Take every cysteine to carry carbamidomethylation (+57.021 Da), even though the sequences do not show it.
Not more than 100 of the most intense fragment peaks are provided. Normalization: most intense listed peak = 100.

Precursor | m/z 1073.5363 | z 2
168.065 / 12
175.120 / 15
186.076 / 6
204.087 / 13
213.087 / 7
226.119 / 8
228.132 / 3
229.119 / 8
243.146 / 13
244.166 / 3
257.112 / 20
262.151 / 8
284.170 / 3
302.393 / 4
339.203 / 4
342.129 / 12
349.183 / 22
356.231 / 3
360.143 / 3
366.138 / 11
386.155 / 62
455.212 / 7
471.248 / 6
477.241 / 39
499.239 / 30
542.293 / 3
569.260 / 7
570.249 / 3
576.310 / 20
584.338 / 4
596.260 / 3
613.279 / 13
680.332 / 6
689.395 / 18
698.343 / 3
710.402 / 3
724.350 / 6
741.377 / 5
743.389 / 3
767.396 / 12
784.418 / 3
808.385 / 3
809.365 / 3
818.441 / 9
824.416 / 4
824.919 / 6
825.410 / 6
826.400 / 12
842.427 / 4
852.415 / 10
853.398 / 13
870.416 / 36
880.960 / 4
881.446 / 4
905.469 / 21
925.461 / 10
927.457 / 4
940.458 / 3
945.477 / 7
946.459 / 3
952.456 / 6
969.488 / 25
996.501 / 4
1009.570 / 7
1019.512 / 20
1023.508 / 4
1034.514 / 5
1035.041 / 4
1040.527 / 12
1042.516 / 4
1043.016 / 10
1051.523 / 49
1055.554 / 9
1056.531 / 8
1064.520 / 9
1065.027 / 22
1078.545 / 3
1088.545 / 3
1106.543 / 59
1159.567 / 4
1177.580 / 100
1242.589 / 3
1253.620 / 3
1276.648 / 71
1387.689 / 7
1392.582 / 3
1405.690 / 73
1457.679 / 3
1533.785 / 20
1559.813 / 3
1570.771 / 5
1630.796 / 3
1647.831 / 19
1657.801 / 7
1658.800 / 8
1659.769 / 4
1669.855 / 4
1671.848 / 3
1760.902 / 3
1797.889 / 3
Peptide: (+26)-TEELNKEVASNSELVQSSR - 0.85
Monoisotopic mass: 2145.0550 Da
Precursor error: +1.4 ppm
Matched intensity: 73%
Bond coverage: 17 of 18
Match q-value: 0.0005
Source protein: Keratin, type I cytoskeletal 16 (KRT16, P08779)
Protein's organism: Homo sapiens
Stretches of unproven order: T1-E2
Peak assignments: y1+ (175.12), y2+ (262.15), y3+ (349.18), y4+ (477.24), y5+ (576.31), y6+ (689.40), y7+ (818.44), y8+ (905.47), y9+ (1019.51), y10+ (1106.54), y11+ (1177.58), y12+ (1276.65), y13+ (1405.69), y14+ (1533.79), y14++ (767.40), y15+ (1647.83), y15++ (824.42), y16+ (1760.90), y16++ (880.96), y17++ (945.48), b2+ (257.11), b3+ (386.16), b4+ (499.24), b5+ (613.28), b6+ (741.38), b7+ (870.42), b8+ (969.49), b9+ (1040.53), b13+ (1457.68), b14+ (1570.77), b16+ (1797.89), y11-H2O+ (1159.57), y13-H2O+ (1387.69), y15-NH3+ (1630.80), b5-NH3+ (596.26), b6-NH3+ (724.35), b7-H2O+ (852.42), b7-NH3+ (853.40), b8-NH3+ (952.46), a2+ (229.12), a4+ (471.25), a7+ (842.43), prec-H2O++ (1064.52), prec-NH3++ (1065.03), int LN (228.13), int NK (243.15), int LNK (356.23), y15++ iso1 (824.92)

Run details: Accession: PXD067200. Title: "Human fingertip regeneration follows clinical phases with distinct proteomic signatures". The sample was taken from Homo sapiens. Sample conditions: material: wound fluid; clinical group: fingertip amputation wound; treatment: silicone finger cap. The protease used was trypsin. Which instrument? Q Exactive HF.